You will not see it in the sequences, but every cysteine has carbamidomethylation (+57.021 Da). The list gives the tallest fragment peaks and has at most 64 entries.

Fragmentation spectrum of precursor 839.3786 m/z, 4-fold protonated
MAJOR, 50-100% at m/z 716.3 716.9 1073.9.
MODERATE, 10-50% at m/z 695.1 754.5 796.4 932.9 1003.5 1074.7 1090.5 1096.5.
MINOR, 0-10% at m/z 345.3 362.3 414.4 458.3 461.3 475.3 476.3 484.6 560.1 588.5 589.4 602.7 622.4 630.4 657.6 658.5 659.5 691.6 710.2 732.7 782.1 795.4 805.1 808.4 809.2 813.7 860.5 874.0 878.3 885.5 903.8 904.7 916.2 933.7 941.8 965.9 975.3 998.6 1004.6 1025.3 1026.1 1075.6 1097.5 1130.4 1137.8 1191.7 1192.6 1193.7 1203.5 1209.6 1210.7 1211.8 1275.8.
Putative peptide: SGNSDVYEN[Deamidated]EIPGGQYTNLHFQAHSM[Oxidation]GLGSK, about even, 45% / SGNSDVYENEIPGGQYTN[Deamidated]LHFQAHSM[Oxidation]GLGSK, less likely, 15% / SGN[Deamidated]SDVYENEIPGGQYTNLHFQAHSM[Oxidation]GLGSK, less likely, 10% / SGNSDVYENEIPGGQYTNLHFQ[Deamidated]AHSM[Oxidation]GLGSK, less likely, 10%
Localization is not certain.
Matched peaks for the first candidate: 1073.9 (y20++), 716.3 (y20+++), 932.9 (y25+++), 1096.5 (b10), 1025.3 (y19++), 965.9 (y26+++ or b26+++), 1209.6 (b11), 1210.7 (b11 13C), 1097.5 (b10 13C), 885.5 (y9-H2O), 1192.6 (b11-NH3), 1193.7 (b11-NH3 13C), 1130.4 (y21++)

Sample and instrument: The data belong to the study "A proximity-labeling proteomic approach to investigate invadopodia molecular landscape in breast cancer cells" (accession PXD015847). Organism: Homo sapiens. The sample: strain: MDA-MB-231; material: cells; extract: avidin pulldown of biotinylated proteins. Digest: trypsin. The spectra were recorded on LTQ Orbitrap Velos. Low-resolution MS/MS; allow 0.5 m/z on fragment masses.